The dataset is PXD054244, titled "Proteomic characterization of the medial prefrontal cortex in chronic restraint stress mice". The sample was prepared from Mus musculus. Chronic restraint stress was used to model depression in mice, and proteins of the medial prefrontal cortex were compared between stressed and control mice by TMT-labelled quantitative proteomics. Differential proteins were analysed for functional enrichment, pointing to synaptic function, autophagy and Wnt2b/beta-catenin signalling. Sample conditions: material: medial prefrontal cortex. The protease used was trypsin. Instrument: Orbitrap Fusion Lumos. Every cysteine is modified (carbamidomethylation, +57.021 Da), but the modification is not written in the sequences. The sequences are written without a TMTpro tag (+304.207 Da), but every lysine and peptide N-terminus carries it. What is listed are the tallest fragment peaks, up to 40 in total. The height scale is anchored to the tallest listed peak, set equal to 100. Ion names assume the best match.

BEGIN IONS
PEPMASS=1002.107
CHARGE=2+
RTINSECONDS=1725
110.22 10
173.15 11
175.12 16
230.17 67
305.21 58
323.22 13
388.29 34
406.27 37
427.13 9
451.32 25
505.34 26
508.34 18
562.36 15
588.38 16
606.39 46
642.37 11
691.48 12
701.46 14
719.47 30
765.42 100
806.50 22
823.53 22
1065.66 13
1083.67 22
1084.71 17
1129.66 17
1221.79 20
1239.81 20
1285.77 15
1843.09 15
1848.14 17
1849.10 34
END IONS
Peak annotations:
| m/z | ion |
|---|---|
| 305.21 | intact tag |
| 406.27 | b1 |
| 451.32 | y1 |
| 505.34 | b2 |
| 508.34 | y2 |
| 588.38 | b3-H2O |
| 606.39 | b3 |
| 691.48 | a4 |
| 701.46 | b4-H2O |
| 719.47 | b4 |
| 765.42 | y4 |
| 806.50 | b5 |
| 1221.79 | b6-NH3 |
First choice: TVTISKPCGK
Confidence: fairly confident, 90%
Formula: C70[13C]21H158N16[15N]6O24S | Theoretical neutral mass: 2002.2067 Da | Backbone bonds with an ion: 8 of 9 | Precursor neutral mass: 2002.199 Da | Order not fixed by the main ion series: P7-C8